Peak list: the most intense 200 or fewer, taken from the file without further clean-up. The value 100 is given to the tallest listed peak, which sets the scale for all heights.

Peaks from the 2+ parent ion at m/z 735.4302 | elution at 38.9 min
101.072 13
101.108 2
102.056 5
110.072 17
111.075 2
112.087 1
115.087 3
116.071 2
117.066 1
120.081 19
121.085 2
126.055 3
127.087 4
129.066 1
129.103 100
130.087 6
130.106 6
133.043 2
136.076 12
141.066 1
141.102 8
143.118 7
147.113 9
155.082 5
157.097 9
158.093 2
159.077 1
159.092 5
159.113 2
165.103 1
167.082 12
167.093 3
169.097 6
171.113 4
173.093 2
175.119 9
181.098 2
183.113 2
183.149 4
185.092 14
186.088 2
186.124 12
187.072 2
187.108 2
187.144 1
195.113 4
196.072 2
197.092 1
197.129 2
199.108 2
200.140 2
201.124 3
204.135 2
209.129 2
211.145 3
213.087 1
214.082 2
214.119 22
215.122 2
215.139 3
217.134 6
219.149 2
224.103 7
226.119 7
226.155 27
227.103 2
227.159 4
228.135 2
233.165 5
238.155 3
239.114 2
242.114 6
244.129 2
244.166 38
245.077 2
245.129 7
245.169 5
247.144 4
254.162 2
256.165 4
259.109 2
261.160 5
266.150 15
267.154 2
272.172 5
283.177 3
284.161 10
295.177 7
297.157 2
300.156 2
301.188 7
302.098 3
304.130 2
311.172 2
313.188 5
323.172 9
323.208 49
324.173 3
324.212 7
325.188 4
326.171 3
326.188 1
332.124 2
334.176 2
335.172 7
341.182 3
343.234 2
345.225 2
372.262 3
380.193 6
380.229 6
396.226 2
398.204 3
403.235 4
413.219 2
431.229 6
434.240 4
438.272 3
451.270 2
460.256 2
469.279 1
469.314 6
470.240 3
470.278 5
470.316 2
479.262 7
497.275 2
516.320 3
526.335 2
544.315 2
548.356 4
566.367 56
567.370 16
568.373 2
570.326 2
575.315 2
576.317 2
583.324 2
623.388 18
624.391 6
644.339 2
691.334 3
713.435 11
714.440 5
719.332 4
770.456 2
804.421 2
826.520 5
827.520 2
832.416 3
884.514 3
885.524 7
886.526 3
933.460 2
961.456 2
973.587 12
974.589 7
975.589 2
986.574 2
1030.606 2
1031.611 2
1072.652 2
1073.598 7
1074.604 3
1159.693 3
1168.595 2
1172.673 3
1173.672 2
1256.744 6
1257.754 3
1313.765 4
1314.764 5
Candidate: GVGPSVFIFPPKPK [confident]
Mods: none
Theoretical neutral mass: 1468.8442 Da
Precursor mass error: +1.1 ppm
Share of listed intensity explained: 64%
Bonds covered: 12 of 13
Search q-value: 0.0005
Protein: Immunoglobulin heavy constant mu (IGHM, A0A5F5PLA4)
Location: 242-255
Species: Equus caballus
Measured neutral mass: 1468.846 Da
Termini: one end was not made by the enzyme
Fragment annotation: 147.113 -> y1, 244.166 -> y2, 372.262 -> y3, 469.314 -> y4, 566.367 -> y5, 713.435 -> y6, 826.520 -> y7, 973.587 -> y8, 1072.652 -> y9, 1159.693 -> y10, 1256.744 -> y11, 1313.765 -> y12, 157.097 -> b2, 214.119 -> b3, 311.172 -> b4, 398.204 -> b5, 497.275 -> b6, 644.339 -> b7, 130.087 -> y1-NH3, 226.155 -> y2-H2O, 380.193 -> b5-H2O, 479.262 -> b6-H2O, 129.103 -> a2, 186.124 -> a3, 283.177 -> a4, 469.279 -> a6, 127.087 -> internal GP-CO, 155.082 -> internal GP, 159.113 -> internal SV-CO, 167.082 -> internal PS-H2O, 169.097 -> internal SV-H2O, 185.092 -> internal PS, 187.108 -> internal SV, 195.113 -> internal PP, 217.134 -> internal FP-CO, 219.149 -> internal VF-CO, 224.103 -> internal GPS-H2O, 233.165 -> internal FI-CO, 242.114 -> internal GPS, 245.129 -> internal FP, 247.144 -> internal VF, 261.160 -> internal FI, 266.150 -> internal PSV-H2O, 284.161 -> internal PSV, 323.208 -> internal PPK, 334.176 -> internal SVF, 341.182 -> internal VGPS, 431.229 -> internal PSVF, 470.278 -> internal FPPK, 544.315 -> internal PSVFI, 101.108 -> immonium K, 120.081 -> immonium F, 121.085 -> immonium F iso1, 130.106 -> a2 iso1, 215.122 -> b3 iso1, 227.159 -> y2-H2O iso1, 245.169 -> y2 iso1, 267.154 -> internal PSV-H2O iso1, 324.212 -> internal PPK iso1, 470.316 -> y4 iso1, 567.370 -> y5 iso1, 568.373 -> y5 iso2, 714.440 -> y6 iso1, 827.520 -> y7 iso1, 974.589 -> y8 iso1, 975.589 -> y8 iso2, 1257.754 -> y11 iso1, 1314.764 -> y12 iso1

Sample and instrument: Source species: Equus caballus. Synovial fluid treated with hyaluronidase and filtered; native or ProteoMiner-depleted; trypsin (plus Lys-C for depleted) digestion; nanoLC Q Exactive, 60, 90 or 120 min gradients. Recorded for this sample: material: synovial fluid; extract: native (no depletion). Enzymatic digestion was performed using trypsin. Analysis was carried out on Q Exactive.